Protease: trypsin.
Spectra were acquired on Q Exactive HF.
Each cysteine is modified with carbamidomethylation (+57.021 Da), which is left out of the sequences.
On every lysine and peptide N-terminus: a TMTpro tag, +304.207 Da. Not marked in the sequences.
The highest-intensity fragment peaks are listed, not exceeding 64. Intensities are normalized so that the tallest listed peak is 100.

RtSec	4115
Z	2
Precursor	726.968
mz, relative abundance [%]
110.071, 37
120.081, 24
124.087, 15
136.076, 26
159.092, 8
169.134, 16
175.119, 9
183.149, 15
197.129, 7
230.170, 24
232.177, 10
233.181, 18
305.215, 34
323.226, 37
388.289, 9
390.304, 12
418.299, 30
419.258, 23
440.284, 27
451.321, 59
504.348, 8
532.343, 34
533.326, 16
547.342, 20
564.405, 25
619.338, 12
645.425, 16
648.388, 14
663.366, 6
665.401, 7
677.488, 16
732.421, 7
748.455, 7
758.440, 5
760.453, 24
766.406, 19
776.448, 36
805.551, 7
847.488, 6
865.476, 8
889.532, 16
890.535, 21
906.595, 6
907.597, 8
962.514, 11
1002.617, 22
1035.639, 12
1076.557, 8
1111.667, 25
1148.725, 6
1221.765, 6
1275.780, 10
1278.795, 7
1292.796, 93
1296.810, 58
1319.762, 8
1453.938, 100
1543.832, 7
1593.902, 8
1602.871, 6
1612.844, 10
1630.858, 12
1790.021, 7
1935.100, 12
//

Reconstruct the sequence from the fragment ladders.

The precursor is at m/z 726.968, its charge is 2+, and its neutral mass is 1451.921 Da.

y ions in order from the C-terminus, measured from water plus a proton (19.018):
y1 451.321: +432.303 = K(+304.21)
y2 564.405: +113.084 = L/I
y3 677.488: +113.083 = L/I
y4 805.551: +128.063 = Q
y5 906.595: +101.044 = T
y6 1035.639: +129.044 = E
From the final y ion to the whole peptide (MH+): 417.29 = L/I with the terminal +304.21

For the b series, read from the N-terminus and start from a proton (1.007):
b1 418.299: +417.292 = L/I with the terminal +304.21
b2 547.342: +129.043 = E
b3 648.388: +101.046 = T
b4 776.448: +128.060 = Q
b5 889.532: +113.084 = L/I
b6 1002.617: +113.085 = L/I
Final b -> MH+ less water: 432.30 = K(+304.21)

The matching peptide is LETQLLK; 1451.921 Da is its calculated mass. Telling L from I takes more than these masses.

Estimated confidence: firm
Annotation: tag ion at 305.215 | a1+ at 390.304 | b1+ at 418.299 | y1+ at 451.321 | b2+ at 547.342 | y2+ at 564.405 | b3+ at 648.388 | y3+ at 677.488 | a4+ at 748.455 | b4-H2O+ at 758.440 | b4+ at 776.448 | y4+ at 805.551 | b5+ at 889.532 | y5+ at 906.595 | b6+ at 1002.617 | y6+ at 1035.639